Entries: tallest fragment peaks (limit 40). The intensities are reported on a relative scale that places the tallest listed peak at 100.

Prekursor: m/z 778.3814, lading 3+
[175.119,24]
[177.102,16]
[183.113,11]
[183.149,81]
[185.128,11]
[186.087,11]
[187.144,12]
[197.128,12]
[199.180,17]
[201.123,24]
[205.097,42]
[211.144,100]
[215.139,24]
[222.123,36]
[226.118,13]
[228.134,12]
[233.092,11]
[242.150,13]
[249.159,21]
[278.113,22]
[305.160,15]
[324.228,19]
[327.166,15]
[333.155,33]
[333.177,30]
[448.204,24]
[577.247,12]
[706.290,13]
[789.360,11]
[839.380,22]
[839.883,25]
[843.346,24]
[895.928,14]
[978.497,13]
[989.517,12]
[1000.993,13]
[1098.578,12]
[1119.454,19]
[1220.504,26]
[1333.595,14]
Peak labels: 177.102 is a2, 205.097 is b2, 305.160 is a3, 324.228 is internal-PLI, 333.155 is b3, 333.177 is y3, 448.204 is y4, 577.247 is y5, 706.290 is y6, 839.380 is y15^2+, 839.883 is y15^2+ 13C, 843.346 is y7, 895.928 is y16^2+, 1000.993 is b18^2+, 1119.454 is y9, 1220.504 is y10, 1333.595 is y11
Match: FGQPLITGSVLTFEHEEN(+0.98)GEK [confident, 99%]
Modifications: deamidation on N18 | Matched intensity: 41% | Cleavages seen: 12 of 20 | Observed mass: 2332.122 Da | Residues the ladder does not order: F1-G2, P4-L5, T7-V10, F13-E14, G19-K21

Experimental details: Enzyme: trypsin. Data were collected with HCD fragmentation on Q Exactive.